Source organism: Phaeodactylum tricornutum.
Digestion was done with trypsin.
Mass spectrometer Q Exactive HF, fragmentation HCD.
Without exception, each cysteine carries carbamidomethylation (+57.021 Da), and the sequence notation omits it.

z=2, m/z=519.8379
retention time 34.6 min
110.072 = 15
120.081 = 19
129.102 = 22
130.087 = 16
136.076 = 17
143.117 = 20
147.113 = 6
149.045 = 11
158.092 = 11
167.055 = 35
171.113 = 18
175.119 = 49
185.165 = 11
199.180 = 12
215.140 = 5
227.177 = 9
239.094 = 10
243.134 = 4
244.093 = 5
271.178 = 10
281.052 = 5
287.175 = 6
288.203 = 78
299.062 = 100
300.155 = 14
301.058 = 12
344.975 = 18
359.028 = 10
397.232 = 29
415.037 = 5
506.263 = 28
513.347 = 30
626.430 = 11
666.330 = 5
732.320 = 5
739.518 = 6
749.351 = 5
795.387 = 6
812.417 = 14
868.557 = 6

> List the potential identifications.
#1 VAEIIPLKR (firm)

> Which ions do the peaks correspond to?
143.12 (a2+), 158.09 (y1-NH3+), 171.11 (b2+), 175.12 (y1+), 300.16 (b3+), 513.35 (y4+), 626.43 (y5+), 739.52 (y6+), 868.56 (y7+)

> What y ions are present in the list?
y1, y4, y5, y6 and y7.

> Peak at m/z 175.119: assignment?
The signal at m/z 175.119 is annotated y1+: the last residue (R), charge 1+.

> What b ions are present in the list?
b2 and b3.